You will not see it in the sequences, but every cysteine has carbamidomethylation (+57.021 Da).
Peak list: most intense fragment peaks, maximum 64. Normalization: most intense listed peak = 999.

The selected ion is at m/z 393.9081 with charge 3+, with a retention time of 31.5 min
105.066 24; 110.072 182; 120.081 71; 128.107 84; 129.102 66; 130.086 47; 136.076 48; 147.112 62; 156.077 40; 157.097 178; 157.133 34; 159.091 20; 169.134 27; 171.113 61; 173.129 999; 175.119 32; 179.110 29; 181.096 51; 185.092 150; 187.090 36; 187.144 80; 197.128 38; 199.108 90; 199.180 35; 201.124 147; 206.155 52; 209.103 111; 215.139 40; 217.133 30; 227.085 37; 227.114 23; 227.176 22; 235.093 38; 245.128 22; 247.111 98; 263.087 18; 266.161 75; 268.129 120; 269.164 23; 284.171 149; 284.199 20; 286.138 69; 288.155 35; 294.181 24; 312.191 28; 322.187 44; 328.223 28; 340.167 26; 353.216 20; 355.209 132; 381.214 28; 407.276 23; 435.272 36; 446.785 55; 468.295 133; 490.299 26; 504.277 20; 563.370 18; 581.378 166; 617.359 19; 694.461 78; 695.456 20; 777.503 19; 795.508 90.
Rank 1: SISPTILIAHK
Reliability: 0.99
Modified residues: none; Monoisotopic mass: 1178.7023 Da; Mass error: +0.1 ppm; Backbone bonds with an ion: 9 of 10; Observed mass: 1178.702 Da; Termini: one end was not made by the enzyme; Order not fixed by the main ion series: S1-I2
Marked peaks: 147.11 [y1] | 284.17 [y2] | 355.21 [y3] | 468.30 [y4] | 581.38 [y5] | 694.46 [y6] | 795.51 [y7] | 446.79 [y8^2] | 490.30 [y9^2] | 201.12 [b2] | 288.16 [b3] | 129.10 [y1-H2O] | 130.09 [y1-NH3] | 266.16 [y2-H2O] | 777.50 [y7-H2O] | 173.13 [a2] | 157.10 [int. SP-CO] | 171.11 [int. PT-CO] | 181.10 [int. PT-H2O] | 185.09 [int. SP] | 187.14 [int. TI-CO] | 197.13 [int. TI-H2O] | 199.11 [int. PT] | 199.18 [int. IL-CO] | 209.10 [int. AH] | 215.14 [int. TI] | 227.18 [int. IL] | 268.13 [int. SPT-H2O] | 286.14 [int. SPT] | 294.18 [int. PTI-H2O] | 312.19 [int. PTI] | 322.19 [int. IAH] | 328.22 [int. TIL] | 435.27 [int. LIAH] | 110.07 [H immonium]

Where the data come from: The peptides result from digestion with trypsin. Fragmentation: HCD; instrument: Q Exactive HF.